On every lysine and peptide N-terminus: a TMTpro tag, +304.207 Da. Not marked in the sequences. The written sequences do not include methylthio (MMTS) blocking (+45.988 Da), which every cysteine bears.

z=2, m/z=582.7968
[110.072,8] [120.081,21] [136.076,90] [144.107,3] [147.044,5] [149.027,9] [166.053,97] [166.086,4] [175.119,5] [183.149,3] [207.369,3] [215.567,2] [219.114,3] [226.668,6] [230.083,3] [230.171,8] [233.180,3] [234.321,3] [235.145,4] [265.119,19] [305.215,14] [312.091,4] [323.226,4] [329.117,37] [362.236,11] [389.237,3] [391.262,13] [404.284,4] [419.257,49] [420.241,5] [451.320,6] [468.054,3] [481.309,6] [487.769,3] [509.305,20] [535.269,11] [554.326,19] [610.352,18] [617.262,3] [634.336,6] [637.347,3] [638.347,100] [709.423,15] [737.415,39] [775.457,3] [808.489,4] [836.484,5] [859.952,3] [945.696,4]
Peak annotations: 166.053 (y1 +M(ox)), 329.117 (y2 +Y), 362.236 (b1 +G), 509.305 (b2 +F), 638.347 (b3 +E), 737.415 (b4 +V), 836.484 (b5 +V), 265.119 (y2-CH4SO), 481.309 (a2), 610.352 (a3), 709.423 (a4), 808.489 (a5), 120.081 (Imm-F), 136.076 (Imm-Y), 305.215 (tag ion)
Call: GFEVVYM(ox) (prob. 0.99)
PTMs: oxidation on M7
Formula: C48[13C]7H82N8[15N]2O15S
Mass error: -5.7 ppm
Intensity explained: 70%

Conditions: In terms of species, the sample is from Homo sapiens. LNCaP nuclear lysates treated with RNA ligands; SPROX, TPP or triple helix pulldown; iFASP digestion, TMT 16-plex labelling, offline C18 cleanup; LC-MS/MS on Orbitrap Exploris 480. Sample conditions: strain: LNCaP; material: nuclear lysate. Proteolysis was carried out with trypsin. Spectra were acquired by HCD fragmentation; the instrument was Orbitrap Exploris 480.